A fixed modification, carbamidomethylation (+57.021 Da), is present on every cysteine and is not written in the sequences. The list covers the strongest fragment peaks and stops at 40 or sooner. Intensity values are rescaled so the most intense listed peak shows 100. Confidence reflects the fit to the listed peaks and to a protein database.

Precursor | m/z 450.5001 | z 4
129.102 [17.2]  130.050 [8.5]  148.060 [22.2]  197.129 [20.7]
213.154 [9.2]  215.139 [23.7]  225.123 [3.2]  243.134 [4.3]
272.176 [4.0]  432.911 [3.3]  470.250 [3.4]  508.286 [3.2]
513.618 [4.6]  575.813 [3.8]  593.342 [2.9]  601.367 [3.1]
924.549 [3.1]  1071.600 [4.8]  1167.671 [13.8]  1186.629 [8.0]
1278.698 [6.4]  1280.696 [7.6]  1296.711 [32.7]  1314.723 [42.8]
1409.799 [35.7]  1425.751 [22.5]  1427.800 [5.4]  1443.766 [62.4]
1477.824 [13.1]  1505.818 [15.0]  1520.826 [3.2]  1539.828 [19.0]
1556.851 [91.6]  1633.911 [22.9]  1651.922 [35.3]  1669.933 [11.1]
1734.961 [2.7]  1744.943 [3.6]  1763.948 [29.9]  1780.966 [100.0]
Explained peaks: y1 = 148.060, y9 = 1071.600, y10 = 1186.629, y11 = 1314.723, y12 = 1443.766, y13 = 1556.851, y14 = 1669.933, b2 = 243.134, b14 = 1651.922, y1-H2O = 130.050, y11-H2O = 1296.711, y12-H2O = 1425.751, y13-NH3 = 1539.828, b2-H2O = 225.123, b13-H2O = 1505.818, b14-H2O = 1633.911, a2 = 215.139
Peptide matches:
  ELLEKDRQNRLGAKE (confidence 99%)
Elemental formula: C75H131N25O26
Precursor mass error: +0.9 ppm
Backbone bonds with an ion: 7 of 14
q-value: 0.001
Residues whose order the peaks leave open: R7-K14

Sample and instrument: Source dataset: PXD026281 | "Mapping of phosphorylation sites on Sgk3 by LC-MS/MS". The sample originates from Homo sapiens. Recorded for this sample: strain: Sf9 insect cells (expression host); material: purified recombinant Sgk3 protein; extract: GluC digest. Digestion was done with Glu-C. Tandem mass spectra were obtained on Q Exactive. The software merged each recognised isotope cluster into one peak at charge 1.